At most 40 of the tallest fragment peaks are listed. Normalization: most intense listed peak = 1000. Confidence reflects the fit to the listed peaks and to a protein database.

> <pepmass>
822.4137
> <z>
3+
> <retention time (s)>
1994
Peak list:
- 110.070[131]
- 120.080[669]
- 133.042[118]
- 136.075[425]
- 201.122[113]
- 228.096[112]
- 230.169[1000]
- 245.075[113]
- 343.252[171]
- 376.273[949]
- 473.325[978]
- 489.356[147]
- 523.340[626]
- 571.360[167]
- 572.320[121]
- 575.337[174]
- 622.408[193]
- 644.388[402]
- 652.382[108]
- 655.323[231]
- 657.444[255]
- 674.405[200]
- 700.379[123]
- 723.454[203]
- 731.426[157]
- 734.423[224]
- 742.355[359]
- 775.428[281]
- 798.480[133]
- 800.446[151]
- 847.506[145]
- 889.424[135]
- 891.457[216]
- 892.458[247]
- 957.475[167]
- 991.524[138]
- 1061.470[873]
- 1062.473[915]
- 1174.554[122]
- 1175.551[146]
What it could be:
#1 [TMT6plex]-YFDSFGDLSSASAIMGNPK[TMT6plex]: 0.99
Monoisotopic mass: 2464.2350 Da; Precursor error: -6.4 ppm; Explained intensity: 63%; Cleavages seen: 9 of 18
Identified fragments: 120.08 (immonium F) | 136.08 (immonium Y) | 201.12 (int LS) | 230.17 (tag ion) | 376.27 (y1) | 473.33 (y2) | 644.39 (y4) | 655.32 (b3) | 742.36 (b4) | 775.43 (y5) | 889.42 (b5) | 1061.47 (b7) | 1062.47 (b7+i) | 1174.55 (b8) | 1175.55 (b8+i)

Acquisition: Protease: trypsin. For these spectra the fragmentation method was HCD.